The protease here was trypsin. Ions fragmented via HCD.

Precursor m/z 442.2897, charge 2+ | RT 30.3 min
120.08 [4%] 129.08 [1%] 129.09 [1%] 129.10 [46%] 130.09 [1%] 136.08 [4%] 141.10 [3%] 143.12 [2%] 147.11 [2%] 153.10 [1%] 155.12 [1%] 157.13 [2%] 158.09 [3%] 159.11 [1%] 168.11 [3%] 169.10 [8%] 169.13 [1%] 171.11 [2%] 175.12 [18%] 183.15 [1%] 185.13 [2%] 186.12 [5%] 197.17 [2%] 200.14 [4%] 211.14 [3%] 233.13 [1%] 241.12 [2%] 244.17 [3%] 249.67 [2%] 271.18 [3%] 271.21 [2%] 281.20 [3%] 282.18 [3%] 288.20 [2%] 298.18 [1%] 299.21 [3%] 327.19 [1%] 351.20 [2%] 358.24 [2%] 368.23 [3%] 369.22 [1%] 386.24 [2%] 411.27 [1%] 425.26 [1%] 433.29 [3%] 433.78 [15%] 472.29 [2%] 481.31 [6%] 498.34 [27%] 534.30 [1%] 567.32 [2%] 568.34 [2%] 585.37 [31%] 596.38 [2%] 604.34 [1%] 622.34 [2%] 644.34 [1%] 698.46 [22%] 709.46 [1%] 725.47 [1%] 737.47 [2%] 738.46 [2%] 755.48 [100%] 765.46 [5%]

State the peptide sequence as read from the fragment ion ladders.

The precursor sits at m/z 442.2897 with charge 2+, so the neutral mass is 882.565 Da.

y-ion ladder, read starting at the C-terminus, from H2O plus a proton (19.018):
y1 175.12: +156.10 = R
y2 288.20: +113.08 = L/I
y4 498.34: +210.14 = possibly L/I + P (order not shown)
y5 585.37: +87.03 = S
y6 698.46: +113.09 = L/I
y7 755.48: +57.02 = G
Subtracting the last y ion from MH+: 128.09 = K

The b series goes from the N-terminus, and its starting value is a proton (1.007):
b2 186.12: +185.11 = possibly G + K (order not shown)
b3 299.21: +113.09 = L/I
b4 386.24: +87.03 = S
b6 596.38: +210.14 = possibly L/I + P (order not shown)
b7 709.46: +113.08 = L/I
The last b ion falls 156.10 short of MH+ minus water, which corresponds to R

Partial sequence: KGLS{210.14}LR. L = Leu or Ile.

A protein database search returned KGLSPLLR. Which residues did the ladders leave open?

210.14 = PL (calculated 210.137)
Peptide mass: 882.565 Da (calculated).

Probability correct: 98%
What each peak is:
y1 175.12
y2 288.20
y4 498.34
y4^2 249.67
y5 585.37
y6 698.46
y7 755.48
b2 186.12
b3 299.21
b4 386.24
b6 596.38
b7 709.46
y1-NH3 158.09
y2-NH3 271.18
y4-NH3 481.31
y5-NH3 568.34
y7-H2O 737.47
y7-NH3 738.46
b2-H2O 168.11
b2-NH3 169.10
b3-H2O 281.20
b3-NH3 282.18
b4-H2O 368.23
a3 271.21
a4 358.24
precursor-H2O^2 433.29
precursor-NH3^2 433.78
GL-CO internal 143.12
GL internal 171.11
PL-CO internal 183.15
PL internal 211.14
LSP internal 298.18